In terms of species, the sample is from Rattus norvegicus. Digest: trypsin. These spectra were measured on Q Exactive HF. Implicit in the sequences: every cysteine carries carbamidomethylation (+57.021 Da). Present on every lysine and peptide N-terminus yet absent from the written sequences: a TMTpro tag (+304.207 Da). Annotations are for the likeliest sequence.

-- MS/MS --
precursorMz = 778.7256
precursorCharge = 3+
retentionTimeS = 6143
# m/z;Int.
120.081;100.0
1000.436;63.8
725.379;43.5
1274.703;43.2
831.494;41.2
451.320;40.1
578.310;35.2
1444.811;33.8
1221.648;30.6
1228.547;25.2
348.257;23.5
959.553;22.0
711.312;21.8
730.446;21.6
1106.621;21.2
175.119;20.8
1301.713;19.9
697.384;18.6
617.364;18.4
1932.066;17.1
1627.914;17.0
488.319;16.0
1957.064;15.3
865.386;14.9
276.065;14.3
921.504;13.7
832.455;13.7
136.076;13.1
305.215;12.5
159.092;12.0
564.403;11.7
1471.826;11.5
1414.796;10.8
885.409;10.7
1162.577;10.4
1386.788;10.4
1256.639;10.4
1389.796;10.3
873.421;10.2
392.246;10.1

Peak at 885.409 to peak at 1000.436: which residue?
Gap 115.027: aspartate (D), residue mass 115.027.

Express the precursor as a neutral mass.
Neutral mass = 3 × (m/z − 1.00728) = 2333.155 Da.

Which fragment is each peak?
| m/z | ion |
|---|---|
| 175.119 | y(1) +R |
| 488.319 | y(4) +SIL |
| 617.364 | y(5) +E |
| 730.446 | y(6) +L |
| 831.494 | y(7) +T |
| 959.553 | y(8) +Q |
| 1106.621 | y(9) +F |
| 1221.648 | y(10) +D |
| 392.246 | b(1) +S |
| 578.310 | b(3) +EG |
| 725.379 | b(4) +F |
| 885.409 | b(5) +C |
| 1000.436 | b(6) +D |
| 1228.547 | b(8) +ID |
| 697.384 | a(4) |
| 276.065 | int(CD) |
| 120.081 | imm F |
| 305.215 | intact tag |

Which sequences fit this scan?
SEGFCDIDFQTLESILR
Estimated probability: 99%

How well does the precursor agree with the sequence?
Theory gives m/z 778.7251; the error is then +0.7 ppm.

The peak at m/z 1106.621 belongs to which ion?
The ion y(9) gives the peak at m/z 1106.621; it corresponds to the last 9 residues (FQTLESILR), charge 1+.

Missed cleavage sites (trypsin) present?
No missed cleavages.

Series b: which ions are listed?
b1, b3, b4, b5, b6 and b8.